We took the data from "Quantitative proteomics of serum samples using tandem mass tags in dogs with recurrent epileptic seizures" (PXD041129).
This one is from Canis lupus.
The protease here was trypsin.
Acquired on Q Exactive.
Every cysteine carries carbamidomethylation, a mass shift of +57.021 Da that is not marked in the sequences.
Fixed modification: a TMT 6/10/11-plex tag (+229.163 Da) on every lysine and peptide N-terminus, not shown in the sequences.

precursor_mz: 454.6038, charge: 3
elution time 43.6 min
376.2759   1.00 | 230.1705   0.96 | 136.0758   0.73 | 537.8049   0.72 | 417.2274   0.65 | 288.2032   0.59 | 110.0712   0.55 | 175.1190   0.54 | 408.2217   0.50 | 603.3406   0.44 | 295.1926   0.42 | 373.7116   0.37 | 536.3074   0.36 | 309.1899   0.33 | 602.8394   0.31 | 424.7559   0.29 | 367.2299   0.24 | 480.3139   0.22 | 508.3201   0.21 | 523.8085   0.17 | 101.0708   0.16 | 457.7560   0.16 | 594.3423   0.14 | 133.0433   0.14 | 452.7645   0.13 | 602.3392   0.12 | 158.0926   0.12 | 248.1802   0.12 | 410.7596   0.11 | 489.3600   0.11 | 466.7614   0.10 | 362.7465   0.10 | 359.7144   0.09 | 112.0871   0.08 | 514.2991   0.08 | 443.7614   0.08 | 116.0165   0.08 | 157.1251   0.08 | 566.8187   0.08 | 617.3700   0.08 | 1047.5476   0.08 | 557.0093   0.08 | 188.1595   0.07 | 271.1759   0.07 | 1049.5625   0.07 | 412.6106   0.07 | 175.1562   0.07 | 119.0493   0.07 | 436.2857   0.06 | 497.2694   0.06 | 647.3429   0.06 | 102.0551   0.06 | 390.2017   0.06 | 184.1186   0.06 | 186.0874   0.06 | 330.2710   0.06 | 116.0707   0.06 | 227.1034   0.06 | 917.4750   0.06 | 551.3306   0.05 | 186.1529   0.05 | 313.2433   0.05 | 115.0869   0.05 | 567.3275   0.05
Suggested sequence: CTKPELR 95%
Theoretical neutral mass: 1360.7903 Da; Mass error: -0.5 ppm
Annotation:
- imm E, 102.06
- imm R-17, 112.09
- imm C(cam), 133.04
- y1-17, 158.09
- y1, 175.12
- intact tag, 230.17
- y2-17, 271.18
- y2, 288.20
- b1, 390.20
- b3^2+, 424.76
- y5^2+, 436.29
- y4-17, 497.27
- y4, 514.30
- b5^2+, 537.80
- b6^2+, 594.34